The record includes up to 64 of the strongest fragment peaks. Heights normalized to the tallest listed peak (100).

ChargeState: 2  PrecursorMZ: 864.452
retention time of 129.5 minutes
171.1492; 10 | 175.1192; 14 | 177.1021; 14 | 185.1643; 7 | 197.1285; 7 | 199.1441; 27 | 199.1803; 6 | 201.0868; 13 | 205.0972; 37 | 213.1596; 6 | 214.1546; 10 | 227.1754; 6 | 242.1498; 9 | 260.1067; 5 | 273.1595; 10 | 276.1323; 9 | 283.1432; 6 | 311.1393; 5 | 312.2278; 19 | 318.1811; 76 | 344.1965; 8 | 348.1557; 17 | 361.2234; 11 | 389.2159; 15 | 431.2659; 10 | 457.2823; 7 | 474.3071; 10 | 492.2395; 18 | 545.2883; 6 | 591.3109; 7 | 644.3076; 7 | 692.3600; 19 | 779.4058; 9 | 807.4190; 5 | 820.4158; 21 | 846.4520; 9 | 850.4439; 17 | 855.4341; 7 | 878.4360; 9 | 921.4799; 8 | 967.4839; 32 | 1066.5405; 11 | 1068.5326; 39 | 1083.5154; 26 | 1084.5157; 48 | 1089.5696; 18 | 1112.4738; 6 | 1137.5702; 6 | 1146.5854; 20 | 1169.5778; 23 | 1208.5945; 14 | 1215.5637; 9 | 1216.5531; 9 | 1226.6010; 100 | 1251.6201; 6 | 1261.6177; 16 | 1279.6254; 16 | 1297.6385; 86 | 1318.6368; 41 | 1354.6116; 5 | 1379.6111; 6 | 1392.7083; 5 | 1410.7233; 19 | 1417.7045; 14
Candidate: GFLLAGTTFQTVSTER
Confidence: confident
Modifications: none
Formula: C77H122N20O25
Theoretical neutral mass: 1726.8890 Da
Share of listed intensity explained: 53%
Bond coverage: 12 of 15
Order taken from the database: G1-F2, S13-E15
Peaks accounted for: 1226.6010 y11; 1297.6385 y12; 318.1811 b3; 1068.5326 y9; 205.0972 b2; 967.4839 y8; 1169.5778 y10; 820.4158 y7; 692.3600 y6; 1410.7233 y13; 492.2395 y4; 1279.6254 y12-H2O; 177.1021 a2; 1208.5945 y11-H2O; 175.1192 y1; 431.2659 b4; 276.1323 internal FQ; 242.1498 internal LAG; 591.3109 y5; 199.1803 internal LL-CO; 227.1754 internal LL; 1392.7083 y13-H2O

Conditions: Source species: Aquifex aeolicus. Sample details: strain: VF5; material: cells; medium: SME mineral medium with thiosulfate under H2/CO2; time: late exponential phase; extract: total protein extract (5% SDS), S-Trap digestion. Protein cleavage by trypsin. Tandem mass spectra were obtained on Q Exactive by means of HCD fragmentation.